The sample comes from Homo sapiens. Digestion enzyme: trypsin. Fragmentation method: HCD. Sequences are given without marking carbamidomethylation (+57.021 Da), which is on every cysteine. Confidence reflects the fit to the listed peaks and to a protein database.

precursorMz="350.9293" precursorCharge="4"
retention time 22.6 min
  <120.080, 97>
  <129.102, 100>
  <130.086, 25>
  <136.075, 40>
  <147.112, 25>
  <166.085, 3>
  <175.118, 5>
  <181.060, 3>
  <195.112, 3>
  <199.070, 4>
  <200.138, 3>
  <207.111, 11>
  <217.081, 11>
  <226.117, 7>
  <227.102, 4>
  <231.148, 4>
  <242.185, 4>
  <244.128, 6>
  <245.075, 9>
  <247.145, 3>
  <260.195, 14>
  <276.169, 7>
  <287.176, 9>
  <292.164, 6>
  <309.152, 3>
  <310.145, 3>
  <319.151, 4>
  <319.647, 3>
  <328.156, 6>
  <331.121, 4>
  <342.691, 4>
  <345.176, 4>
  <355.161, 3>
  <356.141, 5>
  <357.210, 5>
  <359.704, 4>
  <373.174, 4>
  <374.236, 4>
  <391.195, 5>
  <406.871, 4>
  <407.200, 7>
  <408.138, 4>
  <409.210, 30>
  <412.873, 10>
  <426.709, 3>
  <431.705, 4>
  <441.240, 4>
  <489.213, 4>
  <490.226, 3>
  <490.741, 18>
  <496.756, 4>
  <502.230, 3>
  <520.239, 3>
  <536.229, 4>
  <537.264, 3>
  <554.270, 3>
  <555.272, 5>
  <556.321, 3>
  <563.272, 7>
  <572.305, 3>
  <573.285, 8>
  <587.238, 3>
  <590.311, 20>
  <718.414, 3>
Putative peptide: FKDEYKSENIK
Est. probability: 0.99
Modifications: none
Precursor mass error: -7.3 ppm
Cleavages seen: 8 of 10
Organism: Homo sapiens
Stretches of unproven order: F1-K2, S7-E8
Peak labels:
120.080 → imm(F)
129.102 → y_1-18
130.086 → y_1-17
136.075 → imm(Y)
147.112 → y_1
199.070 → int. SE-18
217.081 → int. SE
242.185 → y_2-18
244.128 → int. KD
245.075 → int. DE
260.195 → y_2
276.169 → b_2
292.164 → int. YK
331.121 → int. SEN
345.176 → int. KSE
357.210 → y_3-17
359.704 → y_6(2+)
374.236 → y_3
391.195 → b_3
408.138 → int. DEY
441.240 → y_7(2+)
496.756 → y_8-18(2+)
502.230 → b_4-18
520.239 → b_4
536.229 → int. KDEY
554.270 → y_9-18(2+)
563.272 → y_9(2+)
572.305 → y_5-18
573.285 → y_5-17
590.311 → y_5